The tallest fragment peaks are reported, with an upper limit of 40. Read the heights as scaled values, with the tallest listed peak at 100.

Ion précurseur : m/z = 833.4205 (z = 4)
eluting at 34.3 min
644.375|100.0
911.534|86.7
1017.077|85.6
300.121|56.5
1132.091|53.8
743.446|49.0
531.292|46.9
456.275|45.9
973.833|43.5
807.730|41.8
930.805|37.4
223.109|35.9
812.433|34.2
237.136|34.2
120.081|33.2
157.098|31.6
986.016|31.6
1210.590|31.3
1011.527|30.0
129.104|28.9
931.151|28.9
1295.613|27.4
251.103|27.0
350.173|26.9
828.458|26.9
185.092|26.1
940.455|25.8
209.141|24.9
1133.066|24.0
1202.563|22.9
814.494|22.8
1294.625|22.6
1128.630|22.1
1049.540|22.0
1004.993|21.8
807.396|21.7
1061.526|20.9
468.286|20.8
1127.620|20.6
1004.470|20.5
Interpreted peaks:
531.292	y4
644.375	y5
743.446	y6
814.494	y7
911.534	y8
456.275	y8²⁺
1127.620	y10
1049.540	y27³⁺
185.092	b2
300.121	b3
1210.590	b21²⁺
807.396	b21³⁺
1294.625	b23²⁺
157.098	a2
120.081	imm(F)
807.730	b21³⁺ isotope
1128.630	y10 isotope
Best hit: SPDLDFTDENGHAHRLWVITDPAVIEQVR, 90%
Formula: C147H224N42O47 | Calculated monoisotopic mass: 3329.6429 Da | Precursor error: +3.0 ppm | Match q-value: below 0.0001 | From protein: Uncharacterized conserved protein, DUF1015 family (SAMN02745219_02445, A0A1M6IWM8) | Position in protein: 172-200 | Neutral mass: 3329.653 Da

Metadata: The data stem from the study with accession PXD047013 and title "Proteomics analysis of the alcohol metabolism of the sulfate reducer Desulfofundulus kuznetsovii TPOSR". The analysed material came from Desulfofundulus sp. TPOSR. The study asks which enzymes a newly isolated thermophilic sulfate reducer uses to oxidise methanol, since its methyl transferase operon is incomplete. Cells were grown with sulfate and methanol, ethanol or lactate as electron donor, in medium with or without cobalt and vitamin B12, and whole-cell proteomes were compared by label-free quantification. The sample: strain: TPOSR (DSM 110707); genome: GCF_011393055.1; material: cells; treatment: lactate (20 mM) as electron donor; time: mid-exponential phase. The digesting enzyme was trypsin. The peptide ions were fragmented by HCD; the mass spectrometer was Orbitrap Exploris 480.